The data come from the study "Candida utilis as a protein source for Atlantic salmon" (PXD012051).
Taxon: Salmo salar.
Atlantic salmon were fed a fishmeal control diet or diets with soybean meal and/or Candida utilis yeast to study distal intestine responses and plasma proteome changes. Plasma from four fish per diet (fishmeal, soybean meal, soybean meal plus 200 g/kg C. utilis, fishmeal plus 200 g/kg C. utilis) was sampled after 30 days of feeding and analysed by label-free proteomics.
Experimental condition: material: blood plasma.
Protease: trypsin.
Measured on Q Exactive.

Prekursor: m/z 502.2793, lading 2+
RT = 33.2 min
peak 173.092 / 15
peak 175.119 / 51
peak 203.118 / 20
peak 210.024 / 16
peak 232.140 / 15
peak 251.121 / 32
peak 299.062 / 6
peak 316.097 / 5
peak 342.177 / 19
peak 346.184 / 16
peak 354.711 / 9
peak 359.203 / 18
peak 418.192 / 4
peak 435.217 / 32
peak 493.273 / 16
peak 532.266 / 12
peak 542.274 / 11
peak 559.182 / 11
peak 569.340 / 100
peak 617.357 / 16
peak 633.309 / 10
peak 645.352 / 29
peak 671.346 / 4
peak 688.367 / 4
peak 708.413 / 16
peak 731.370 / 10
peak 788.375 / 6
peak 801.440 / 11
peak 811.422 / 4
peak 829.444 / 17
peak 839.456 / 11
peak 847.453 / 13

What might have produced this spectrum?
FMRPLPSR (probable, 90%)

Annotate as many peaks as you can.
{"175.119": "y1 +R", "359.203": "y3 +PS", "569.340": "y5 +PL", "435.217": "b3 +FMR", "532.266": "b4 +P", "645.352": "b5 +L", "829.444": "b7 +PS", "342.177": "y3-NH3", "708.413": "y6-NH3", "354.711": "y6-NH3^2+", "839.456": "y7-NH3", "418.192": "b3-NH3", "811.422": "b7-H2O", "251.121": "a2", "617.357": "a5", "801.440": "a7", "493.273": "precursor-H2O^2+"}

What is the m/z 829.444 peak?
That peak, m/z 829.444, is b7: the first 7 residues (FMRPLPS), charge 1+.

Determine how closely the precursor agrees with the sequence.
The deviation from the calculated m/z of 502.2789 is +0.7 ppm.

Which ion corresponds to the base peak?
m/z 569.340, ion y5, the last 5 residues (PLPSR), charge 1+.